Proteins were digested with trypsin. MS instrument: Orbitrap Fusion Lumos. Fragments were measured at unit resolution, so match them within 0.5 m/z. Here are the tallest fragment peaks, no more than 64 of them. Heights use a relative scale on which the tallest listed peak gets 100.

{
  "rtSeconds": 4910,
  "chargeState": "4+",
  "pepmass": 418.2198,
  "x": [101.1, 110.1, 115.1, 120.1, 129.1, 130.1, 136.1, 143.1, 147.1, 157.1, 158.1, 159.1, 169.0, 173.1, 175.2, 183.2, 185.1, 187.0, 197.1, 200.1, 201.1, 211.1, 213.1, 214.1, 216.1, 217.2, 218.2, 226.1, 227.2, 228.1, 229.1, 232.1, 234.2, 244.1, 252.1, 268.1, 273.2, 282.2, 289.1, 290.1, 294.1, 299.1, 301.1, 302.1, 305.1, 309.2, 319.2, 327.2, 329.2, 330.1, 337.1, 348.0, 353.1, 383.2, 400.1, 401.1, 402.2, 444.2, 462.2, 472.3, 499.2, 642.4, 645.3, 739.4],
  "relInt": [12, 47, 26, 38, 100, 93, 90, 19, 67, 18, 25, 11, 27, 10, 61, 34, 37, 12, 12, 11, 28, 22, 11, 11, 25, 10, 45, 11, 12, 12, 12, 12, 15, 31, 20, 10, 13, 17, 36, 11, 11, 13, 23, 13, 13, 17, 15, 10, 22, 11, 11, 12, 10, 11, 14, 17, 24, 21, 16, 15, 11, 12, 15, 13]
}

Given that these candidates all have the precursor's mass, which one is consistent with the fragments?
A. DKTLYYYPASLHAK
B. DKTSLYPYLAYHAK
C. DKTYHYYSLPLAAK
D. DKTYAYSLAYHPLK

(C)
Count the b and y ions that match: 8 for A, 9 for B, 11 for C and 5 for D.

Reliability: almost certain, 99%
Interpreted peaks:
110.1 immonium H
129.1 y1-H2O
136.1 immonium Y
147.1 y1
173.1 b3 2+
200.1 y2-H2O
201.1 y2-NH3
216.1 a2
218.2 y2
226.1 b2-H2O
244.1 b2
289.1 y3
327.2 b3-H2O
402.2 y4
499.2 y5
645.3 b5